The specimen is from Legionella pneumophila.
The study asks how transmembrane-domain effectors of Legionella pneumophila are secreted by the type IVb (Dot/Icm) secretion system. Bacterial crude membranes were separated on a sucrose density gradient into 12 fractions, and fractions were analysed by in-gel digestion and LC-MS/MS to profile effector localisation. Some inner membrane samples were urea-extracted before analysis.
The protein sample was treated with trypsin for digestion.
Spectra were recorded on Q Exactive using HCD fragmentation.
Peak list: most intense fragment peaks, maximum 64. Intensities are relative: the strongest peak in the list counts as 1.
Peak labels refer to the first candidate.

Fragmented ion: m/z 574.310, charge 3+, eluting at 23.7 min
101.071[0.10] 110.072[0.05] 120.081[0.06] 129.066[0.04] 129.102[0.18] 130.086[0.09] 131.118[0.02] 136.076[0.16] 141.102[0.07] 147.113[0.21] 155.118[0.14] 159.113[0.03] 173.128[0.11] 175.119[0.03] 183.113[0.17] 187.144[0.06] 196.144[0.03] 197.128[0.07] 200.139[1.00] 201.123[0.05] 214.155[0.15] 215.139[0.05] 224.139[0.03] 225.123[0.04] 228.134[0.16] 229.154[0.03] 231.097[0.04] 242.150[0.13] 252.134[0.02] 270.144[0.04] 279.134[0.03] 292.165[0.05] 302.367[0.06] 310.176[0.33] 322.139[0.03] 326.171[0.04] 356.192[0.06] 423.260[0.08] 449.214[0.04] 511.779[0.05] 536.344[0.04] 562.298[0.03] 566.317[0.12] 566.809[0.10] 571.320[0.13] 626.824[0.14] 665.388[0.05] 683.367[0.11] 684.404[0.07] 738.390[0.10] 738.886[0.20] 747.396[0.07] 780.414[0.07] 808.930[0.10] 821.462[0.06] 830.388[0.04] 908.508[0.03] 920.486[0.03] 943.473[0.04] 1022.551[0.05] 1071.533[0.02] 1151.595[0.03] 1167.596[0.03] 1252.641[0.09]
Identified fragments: y1 +K (147.113), y2 +Y (310.176), y3 +I (423.260), y4 +I (536.344), y5 +E (665.388), y6 +D (780.414), y7 +K (908.508), y8 +N (1022.551), y8++ (511.779), y9 +E (1151.595), y10 +T (1252.641), y10++ (626.824), y11++ +I (683.367), y12++ +Q (747.396), b2 +NI (228.134), b3 +Q (356.192), y1-H2O (129.102), y1-NH3 (130.086), y2-H2O (292.165), y12-H2O++ (738.390), y12-NH3++ (738.886), a2 (200.139), internal IT-CO (187.144), internal IT-H2O (197.128), internal IQ-CO (214.155), internal IT (215.139), internal TE (231.097), internal IQ (242.150), Imm-Q (101.071), Imm-Y (136.076)
Peptide call: NIQITENKDEIIYK
How sure: tentative
Other candidates: NIQITENKDELIYK [tentative]